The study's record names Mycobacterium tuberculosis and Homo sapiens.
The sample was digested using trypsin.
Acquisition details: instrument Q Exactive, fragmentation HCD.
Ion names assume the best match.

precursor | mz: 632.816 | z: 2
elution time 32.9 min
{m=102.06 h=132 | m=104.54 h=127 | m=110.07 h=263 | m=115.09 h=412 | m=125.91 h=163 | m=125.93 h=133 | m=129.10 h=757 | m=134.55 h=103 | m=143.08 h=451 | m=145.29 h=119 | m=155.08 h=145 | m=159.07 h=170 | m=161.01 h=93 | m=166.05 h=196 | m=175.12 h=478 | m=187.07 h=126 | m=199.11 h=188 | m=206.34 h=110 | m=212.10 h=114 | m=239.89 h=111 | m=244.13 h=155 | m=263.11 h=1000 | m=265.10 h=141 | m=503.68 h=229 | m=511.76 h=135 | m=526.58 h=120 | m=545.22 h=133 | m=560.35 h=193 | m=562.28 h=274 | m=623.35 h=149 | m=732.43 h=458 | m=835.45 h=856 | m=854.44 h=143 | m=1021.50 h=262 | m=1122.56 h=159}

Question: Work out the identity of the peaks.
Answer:
* 175.12 = y1
* 560.35 = y5
* 732.43 = y7
* 835.45 = y8
* 1021.50 = y10
* 1122.56 = y11
* 143.08 = b2
* 244.13 = b3
* 115.09 = a2
* 102.06 = immonium E

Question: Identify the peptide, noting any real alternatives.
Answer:
1) AATGECTATVGKR: 99%

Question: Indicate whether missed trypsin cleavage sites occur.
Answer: Uncut after K12; total 1.

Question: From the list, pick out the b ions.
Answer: b2 and b3.